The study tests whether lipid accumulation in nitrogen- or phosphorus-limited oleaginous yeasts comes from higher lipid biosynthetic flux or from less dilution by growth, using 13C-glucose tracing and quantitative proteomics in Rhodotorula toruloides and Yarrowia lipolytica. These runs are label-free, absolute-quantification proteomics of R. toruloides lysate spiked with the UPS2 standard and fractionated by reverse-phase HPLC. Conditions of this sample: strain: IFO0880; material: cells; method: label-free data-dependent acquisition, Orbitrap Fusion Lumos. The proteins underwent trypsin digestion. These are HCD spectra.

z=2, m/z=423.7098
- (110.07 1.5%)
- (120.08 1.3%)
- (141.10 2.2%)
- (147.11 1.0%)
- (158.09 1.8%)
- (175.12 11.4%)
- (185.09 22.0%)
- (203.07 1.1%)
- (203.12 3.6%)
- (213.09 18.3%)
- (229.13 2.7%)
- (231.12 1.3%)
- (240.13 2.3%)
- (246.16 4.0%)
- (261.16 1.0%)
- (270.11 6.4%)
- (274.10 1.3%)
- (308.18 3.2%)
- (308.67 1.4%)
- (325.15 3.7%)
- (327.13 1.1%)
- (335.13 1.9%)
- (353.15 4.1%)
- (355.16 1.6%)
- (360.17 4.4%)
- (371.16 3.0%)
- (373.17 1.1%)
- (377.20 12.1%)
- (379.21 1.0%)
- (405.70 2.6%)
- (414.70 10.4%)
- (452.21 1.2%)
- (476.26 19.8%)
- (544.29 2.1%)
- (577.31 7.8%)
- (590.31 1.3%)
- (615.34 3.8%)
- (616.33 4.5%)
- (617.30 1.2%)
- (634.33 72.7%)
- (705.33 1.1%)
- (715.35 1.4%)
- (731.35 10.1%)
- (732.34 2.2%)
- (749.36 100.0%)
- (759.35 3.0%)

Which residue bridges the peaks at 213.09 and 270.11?
The residue matching the gap of 57.02 is glycine (G), residue mass 57.02.

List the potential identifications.
PDGTVMAR
Assignment confidence: secure

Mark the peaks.
y1 175.12, y2 246.16, y3 377.20, y4 476.26, y5 577.31, y6 634.33, y7 749.36, b2 213.09, b3 270.11, b4 371.16, y1-NH3 158.09, y2-NH3 229.13, y3-NH3 360.17, y6-H2O 616.33, y6-NH3 617.30, y7-H2O 731.35, y7-NH3 732.34, b4-H2O 353.15, b5-H2O 452.21, a2 185.09, precursor-H2O²⁺ 414.70, internal VM-CO 203.12, internal VM 231.12, internal DGT 274.10, internal DGTV 373.17

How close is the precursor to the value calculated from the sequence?
The theoretical m/z is 423.7105, which gives an error of -1.8 ppm.

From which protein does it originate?
Ribose-5-phosphate isomerase (Rt10032_c04g1907, A0A511KBX2, Rhodotorula toruloides), residues 304 to 311; the same sequence is also encoded elsewhere (other genes: 2).